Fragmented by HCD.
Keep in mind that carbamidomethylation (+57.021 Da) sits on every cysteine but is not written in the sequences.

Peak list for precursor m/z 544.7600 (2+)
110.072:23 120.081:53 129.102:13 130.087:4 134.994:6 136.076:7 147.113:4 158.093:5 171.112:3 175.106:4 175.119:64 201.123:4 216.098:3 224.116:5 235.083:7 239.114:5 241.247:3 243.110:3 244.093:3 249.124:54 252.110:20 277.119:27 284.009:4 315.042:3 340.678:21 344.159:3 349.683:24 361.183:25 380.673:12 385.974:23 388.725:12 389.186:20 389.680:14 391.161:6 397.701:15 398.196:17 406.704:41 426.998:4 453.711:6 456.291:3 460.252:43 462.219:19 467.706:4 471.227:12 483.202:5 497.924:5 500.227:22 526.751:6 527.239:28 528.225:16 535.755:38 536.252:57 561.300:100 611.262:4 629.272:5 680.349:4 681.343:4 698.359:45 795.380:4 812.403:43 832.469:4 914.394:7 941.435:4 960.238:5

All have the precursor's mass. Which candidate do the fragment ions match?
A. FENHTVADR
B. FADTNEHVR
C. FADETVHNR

Select A (FENHTVADR).

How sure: secure
Peak identities:
- 110.07: imm(H)
- 120.08: imm(F)
- 158.09: y1-NH3
- 171.11: int. VA
- 175.12: y1
- 201.12: int. TV
- 216.10: int. EN-CO
- 224.12: int. NH-CO
- 239.11: int. HT
- 244.09: int. EN
- 249.12: a2
- 252.11: int. NH
- 277.12: b2
- 340.68: y6-H2O 2+
- 344.16: y3-NH3
- 349.68: y6 2+
- 361.18: y3
- 391.16: b3
- 397.70: y7-H2O 2+
- 398.20: y7-NH3 2+
- 406.70: y7 2+
- 460.25: y4
- 462.22: y8-H2O 2+
- 471.23: y8 2+
- 500.23: a4
- 528.23: b4
- 535.76: precursor-H2O 2+
- 536.25: precursor-NH3 2+
- 561.30: y5
- 611.26: b5-H2O
- 629.27: b5
- 680.35: y6-H2O
- 698.36: y6
- 795.38: y7-NH3
- 812.40: y7
- 914.39: b8